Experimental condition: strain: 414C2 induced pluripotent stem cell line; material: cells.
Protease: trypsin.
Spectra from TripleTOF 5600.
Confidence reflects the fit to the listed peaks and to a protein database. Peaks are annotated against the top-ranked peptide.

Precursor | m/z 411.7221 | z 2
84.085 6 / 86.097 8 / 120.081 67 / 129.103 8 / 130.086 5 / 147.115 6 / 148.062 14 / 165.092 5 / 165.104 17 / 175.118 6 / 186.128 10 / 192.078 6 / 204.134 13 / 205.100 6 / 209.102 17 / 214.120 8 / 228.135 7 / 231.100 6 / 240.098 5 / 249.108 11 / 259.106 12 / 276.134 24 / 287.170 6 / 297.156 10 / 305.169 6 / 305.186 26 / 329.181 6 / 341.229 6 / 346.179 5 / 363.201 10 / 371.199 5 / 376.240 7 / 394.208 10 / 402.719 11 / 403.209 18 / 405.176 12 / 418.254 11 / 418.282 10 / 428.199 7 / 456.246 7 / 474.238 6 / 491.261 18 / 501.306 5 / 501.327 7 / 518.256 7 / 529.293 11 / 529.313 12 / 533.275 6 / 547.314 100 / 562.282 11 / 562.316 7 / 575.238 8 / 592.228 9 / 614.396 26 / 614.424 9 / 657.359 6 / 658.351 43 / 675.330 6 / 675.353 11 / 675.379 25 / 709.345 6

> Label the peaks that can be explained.
- 86.097: Imm-L/I
- 120.081: Imm-F
- 129.103: y(1)-H2O
- 130.086: y(1)-NH3
- 147.115: y(1)
- 204.134: y(2)
- 259.106: b(2)-NH3
- 276.134: b(2)
- 287.170: y(3)-H2O
- 305.186: y(3)
- 329.181: y(6)-H2O 2+
- 402.719: precursor-H2O 2+
- 403.209: precursor-NH3 2+
- 405.176: b(3)
- 518.256: b(4)
- 529.293: y(5)-H2O
- 547.314: y(5)
- 657.359: y(6)-H2O
- 658.351: y(6)-NH3
- 675.379: y(6)

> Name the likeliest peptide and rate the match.
FQEITGK
Estimated probability: 99%

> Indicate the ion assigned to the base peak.
The ion observed at m/z 547.314 is y(5). It represents the last 5 residues (EITGK), charge 1+.

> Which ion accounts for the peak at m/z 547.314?
The ion at m/z 547.314 is y(5), corresponding to the last 5 residues (EITGK), charge 1+.

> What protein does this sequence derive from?
HBS1-like protein (HBS1L, Q9Y450), residues 418 to 424.

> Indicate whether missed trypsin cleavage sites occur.
It has none.